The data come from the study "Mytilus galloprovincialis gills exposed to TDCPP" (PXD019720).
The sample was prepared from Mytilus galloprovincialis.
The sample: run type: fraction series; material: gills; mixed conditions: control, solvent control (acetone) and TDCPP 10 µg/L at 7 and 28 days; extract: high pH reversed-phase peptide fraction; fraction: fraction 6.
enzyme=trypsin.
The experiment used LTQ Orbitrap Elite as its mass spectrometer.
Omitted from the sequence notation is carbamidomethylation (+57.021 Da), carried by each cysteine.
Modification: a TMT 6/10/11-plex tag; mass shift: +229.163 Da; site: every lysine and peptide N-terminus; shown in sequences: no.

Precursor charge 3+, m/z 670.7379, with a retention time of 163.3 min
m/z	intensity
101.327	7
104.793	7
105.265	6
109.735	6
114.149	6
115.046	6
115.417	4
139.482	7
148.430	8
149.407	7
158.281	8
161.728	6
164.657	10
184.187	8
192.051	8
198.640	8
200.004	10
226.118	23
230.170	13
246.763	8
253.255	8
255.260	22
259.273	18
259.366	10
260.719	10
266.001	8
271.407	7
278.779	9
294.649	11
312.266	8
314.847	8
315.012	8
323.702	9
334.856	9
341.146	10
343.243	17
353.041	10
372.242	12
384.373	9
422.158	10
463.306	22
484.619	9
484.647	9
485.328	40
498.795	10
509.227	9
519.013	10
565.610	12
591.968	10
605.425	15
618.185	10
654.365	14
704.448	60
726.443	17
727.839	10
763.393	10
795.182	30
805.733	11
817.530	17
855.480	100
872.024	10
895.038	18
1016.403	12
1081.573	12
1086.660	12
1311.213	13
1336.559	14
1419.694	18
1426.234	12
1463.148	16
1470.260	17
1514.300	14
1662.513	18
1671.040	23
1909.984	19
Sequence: AALPSADPQLLGAISK (probable)
Mods: only the fixed ones; Elemental formula: C85[13C]8H158N20[15N]2O26; Calculated monoisotopic mass: 2009.1927 Da; Mass error: -0.4 ppm; Cleavages seen: 6 of 15; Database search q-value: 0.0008; Order taken from the database: A1-A2, P4-D7, P8-L10, G12-I14, S15-K16
Peaks accounted for: 855.48 [b7] | 704.45 [y5] | 485.33 [b3] | 463.31 [y2] | 817.53 [y6] | 230.17 [cleaved tag] | 372.24 [b2] | 341.15 [int. DPQ]